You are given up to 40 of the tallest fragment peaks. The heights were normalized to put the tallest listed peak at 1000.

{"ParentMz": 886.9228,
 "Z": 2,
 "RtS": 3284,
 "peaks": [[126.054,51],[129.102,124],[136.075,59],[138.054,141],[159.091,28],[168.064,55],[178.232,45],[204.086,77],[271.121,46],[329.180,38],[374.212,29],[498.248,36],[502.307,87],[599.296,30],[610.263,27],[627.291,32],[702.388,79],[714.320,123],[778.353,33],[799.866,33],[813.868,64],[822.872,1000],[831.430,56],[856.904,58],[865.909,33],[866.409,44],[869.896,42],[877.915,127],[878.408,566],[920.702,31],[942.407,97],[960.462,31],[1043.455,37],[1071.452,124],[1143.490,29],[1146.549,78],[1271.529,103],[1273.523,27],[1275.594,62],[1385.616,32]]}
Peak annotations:
* 502.307 = y4
* 702.388 = y6
* 831.430 = y7
* 1146.549 = y9
* 1275.594 = y10
* 498.248 = b4
* 627.291 = b5
* 942.407 = b7
* 1071.452 = b8
* 1271.529 = b10
* 714.320 = b11(2+)
* 778.353 = b12(2+)
* 813.868 = b13(2+)
* 129.102 = y1-18
* 329.180 = y3-17
* 610.263 = b5-17
* 599.296 = a5
* 1043.455 = a8
* 877.915 = prec-18(2+)
* 878.408 = prec-17(2+)
* 159.091 = W immonium
Proposed peptide: (pyro)-QVMREWEEAERQAK 99%
Molecular formula: C75H117N23O25S
Theoretical neutral mass: 1771.8312 Da
Mass error: -0.1 ppm
Matched intensity: 51%
Backbone bonds with an ion: 8 of 13
Residues the ladder does not order: Q1-R4, W6-E7, A9-E10

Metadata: Source species: Homo sapiens. Recorded for this sample: material: tumor tissue; clinical group: clear cell renal cell carcinoma; extract: HLA class II peptides (Tü39 and L243 immunoprecipitation). The analysis was done without digesting the sample with a protease. Fragmentation: HCD; instrument: LTQ Orbitrap.